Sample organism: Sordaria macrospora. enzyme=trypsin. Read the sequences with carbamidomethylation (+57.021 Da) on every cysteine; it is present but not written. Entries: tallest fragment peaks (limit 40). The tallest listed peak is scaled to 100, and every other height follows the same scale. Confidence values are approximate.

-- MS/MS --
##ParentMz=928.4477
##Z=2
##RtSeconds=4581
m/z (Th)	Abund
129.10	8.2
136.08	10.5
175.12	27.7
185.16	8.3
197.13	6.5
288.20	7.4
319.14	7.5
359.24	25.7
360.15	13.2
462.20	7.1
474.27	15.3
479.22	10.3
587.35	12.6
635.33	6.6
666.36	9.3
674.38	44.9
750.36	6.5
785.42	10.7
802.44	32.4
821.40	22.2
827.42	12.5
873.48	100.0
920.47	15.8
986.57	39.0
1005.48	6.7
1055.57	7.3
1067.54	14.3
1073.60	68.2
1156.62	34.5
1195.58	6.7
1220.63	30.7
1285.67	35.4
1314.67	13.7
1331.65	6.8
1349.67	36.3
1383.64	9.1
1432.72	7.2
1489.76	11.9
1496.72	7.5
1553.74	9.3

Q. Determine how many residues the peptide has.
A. A total of 17 residues.

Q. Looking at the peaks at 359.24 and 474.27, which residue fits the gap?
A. The residue matching the gap of 115.03 is aspartate (D), residue mass 115.03.

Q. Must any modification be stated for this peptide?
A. Yes, specifically oxidation on M7.

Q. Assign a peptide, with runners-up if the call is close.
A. STNGFEM[Oxidation]SLAQSLDAIR (confidence 99%)

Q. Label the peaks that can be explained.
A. 175.12 -> y1, 288.20 -> y2, 319.14 -> internal-NGF, 359.24 -> y3, 360.15 -> b4, 474.27 -> y4, 587.35 -> y5, 674.38 -> y6, 785.42 -> y7-NH3, 802.44 -> y7, 873.48 -> y8, 986.57 -> y9, 1073.60 -> y10, 1220.63 -> y11, 1285.67 -> y12-CH4SO, 1349.67 -> y12, 1489.76 -> y14-CH4SO

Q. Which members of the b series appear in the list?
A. b4.

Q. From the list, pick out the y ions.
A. y1, y2, y3, y4, y5, y6, y7, y8, y9, y10, y11 and y12.